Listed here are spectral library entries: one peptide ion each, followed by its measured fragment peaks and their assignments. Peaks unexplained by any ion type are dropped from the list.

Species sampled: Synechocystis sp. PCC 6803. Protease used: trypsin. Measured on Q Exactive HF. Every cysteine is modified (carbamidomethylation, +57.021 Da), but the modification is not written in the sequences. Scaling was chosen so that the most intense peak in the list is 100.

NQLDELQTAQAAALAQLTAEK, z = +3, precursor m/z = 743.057
101.0715 29 (imm(Q))
173.0922 15 (int(TA))
185.1282 8 (int(AL))
200.1031 38 (int(AQ))
214.1189 10 (int(AAA))
226.0818 26 (b2-NH3)
243.1088 100 (b2)
271.1395 12 (int(AQA))
301.1505 10 (int(QTA))
347.1929 36 (y3)
356.1924 14 (b3)
448.2396 54 (y4)
561.3238 15 (y5)
600.2617 36 (b5)
672.3560 11 (y6-NH3)
689.3845 33 (y6)
713.3455 15 (b6)
760.4199 92 (y7)
841.3995 12 (b7)
873.4999 75 (y8)
942.4498 12 (b8)
944.5419 62 (y9)
1015.5814 68 (y10)
1086.6110 61 (y11)
1214.6685 16 (y12)
Probability correct: 99%